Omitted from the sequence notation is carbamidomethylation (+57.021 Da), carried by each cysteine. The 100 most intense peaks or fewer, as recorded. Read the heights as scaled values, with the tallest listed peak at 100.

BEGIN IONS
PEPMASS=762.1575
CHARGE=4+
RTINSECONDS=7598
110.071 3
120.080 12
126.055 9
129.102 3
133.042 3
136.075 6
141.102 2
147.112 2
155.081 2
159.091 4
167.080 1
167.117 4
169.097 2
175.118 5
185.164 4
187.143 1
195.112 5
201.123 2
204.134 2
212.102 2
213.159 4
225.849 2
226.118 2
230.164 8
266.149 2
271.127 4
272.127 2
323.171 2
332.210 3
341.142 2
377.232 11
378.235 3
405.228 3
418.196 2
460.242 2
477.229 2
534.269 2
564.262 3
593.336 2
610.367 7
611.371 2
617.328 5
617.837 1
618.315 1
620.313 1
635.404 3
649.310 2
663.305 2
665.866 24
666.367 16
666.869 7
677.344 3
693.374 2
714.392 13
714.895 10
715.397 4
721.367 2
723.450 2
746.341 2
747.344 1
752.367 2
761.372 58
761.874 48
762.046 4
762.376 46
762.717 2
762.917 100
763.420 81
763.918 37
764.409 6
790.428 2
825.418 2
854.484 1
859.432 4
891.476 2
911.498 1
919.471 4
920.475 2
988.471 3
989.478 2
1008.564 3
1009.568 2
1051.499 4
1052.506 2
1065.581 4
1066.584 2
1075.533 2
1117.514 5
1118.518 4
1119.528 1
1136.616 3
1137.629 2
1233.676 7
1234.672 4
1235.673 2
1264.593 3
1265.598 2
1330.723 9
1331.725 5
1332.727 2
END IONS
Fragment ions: 147.11: y1; 477.23: y4; 564.26: y5; 677.34: y6; 790.43: y7; 891.48: y8; 1051.50: y9; 213.16: b2; 129.10: y1-18; 185.16: a2; 120.08: imm. F; 133.04: imm. C(cam); 1052.51: y9 M+1
Possible identities:
1. LVLSLLSGLPNEVDFAINVCTLLSNESK [0.90]
Molecular formula: C135H225N33O44S
Calculated monoisotopic mass: 3044.6104 Da
Precursor mass error: -3.1 ppm
Share of listed intensity explained: 6%
Bond coverage: 8 of 27
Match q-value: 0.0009
Protein match: AT-rich interactive domain-containing protein 2 (ARID2, Q68CP9)
Location: 161-188
Stretches of unproven order: L1-V2, L3-V19, N25-S27

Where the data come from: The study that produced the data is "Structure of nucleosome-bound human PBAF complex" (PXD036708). Sample organism: Homo sapiens. Sample details: strain: Expi293F; material: purified recombinant PBAF complex bound to acetylated nucleosome; treatment: DSS cross-linking with ADP-BeF3. The protease here was trypsin. Acquisition: HCD on Q Exactive.